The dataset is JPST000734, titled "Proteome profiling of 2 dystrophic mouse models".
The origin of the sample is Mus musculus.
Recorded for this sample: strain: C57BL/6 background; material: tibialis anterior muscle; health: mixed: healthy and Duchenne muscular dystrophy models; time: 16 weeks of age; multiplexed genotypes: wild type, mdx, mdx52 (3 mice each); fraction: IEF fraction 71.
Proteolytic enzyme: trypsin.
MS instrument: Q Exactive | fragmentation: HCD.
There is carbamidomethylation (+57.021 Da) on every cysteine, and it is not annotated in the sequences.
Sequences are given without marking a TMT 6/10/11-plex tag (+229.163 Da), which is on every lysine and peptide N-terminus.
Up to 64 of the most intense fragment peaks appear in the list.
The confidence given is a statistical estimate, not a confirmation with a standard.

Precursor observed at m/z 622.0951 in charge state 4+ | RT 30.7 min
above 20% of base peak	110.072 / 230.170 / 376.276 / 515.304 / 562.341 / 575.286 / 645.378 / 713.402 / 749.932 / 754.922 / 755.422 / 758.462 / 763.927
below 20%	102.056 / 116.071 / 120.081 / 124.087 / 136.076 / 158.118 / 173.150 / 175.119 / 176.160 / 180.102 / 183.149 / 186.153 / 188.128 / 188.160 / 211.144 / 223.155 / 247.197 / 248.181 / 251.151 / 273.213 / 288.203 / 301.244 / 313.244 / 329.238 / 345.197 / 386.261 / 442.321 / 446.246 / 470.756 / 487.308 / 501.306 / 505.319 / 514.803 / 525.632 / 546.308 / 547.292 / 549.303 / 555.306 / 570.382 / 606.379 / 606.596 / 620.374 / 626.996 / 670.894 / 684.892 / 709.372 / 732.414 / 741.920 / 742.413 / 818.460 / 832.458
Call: DTEPKPLEGTHLM[+15.9949]GEK [secure, 99%]
Chemical formula: C100[13C]12H184N23[15N]3O34S
Error: +0.4 ppm
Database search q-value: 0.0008
Species: Mus musculus
Precursor neutral mass: 2484.351 Da
Order taken from the database: P4-K5, P6-L7
Marked peaks:
* 376.276 = y1
* 505.319 = y2
* 562.341 = y3
* 709.372 = y4
* 345.197 = b1
* 446.246 = b2
* 575.286 = b3
* 515.304 = b5++
* 620.374 = b7++
* 684.892 = b8++
* 713.402 = b9++
* 763.927 = b10++
* 832.458 = b11++
* 555.306 = b11+++
* 487.308 = y2-H2O
* 645.378 = y4-CH4SO
* 758.462 = y5-CH4SO
* 754.922 = b10-H2O++
* 755.422 = b10-NH3++
* 547.292 = a3
* 183.149 = internal PL-CO
* 211.144 = internal PL
* 223.155 = internal HL-CO
* 251.151 = internal HL
* 102.056 = imm(E)
* 110.072 = imm(H)
* 230.170 = intact tag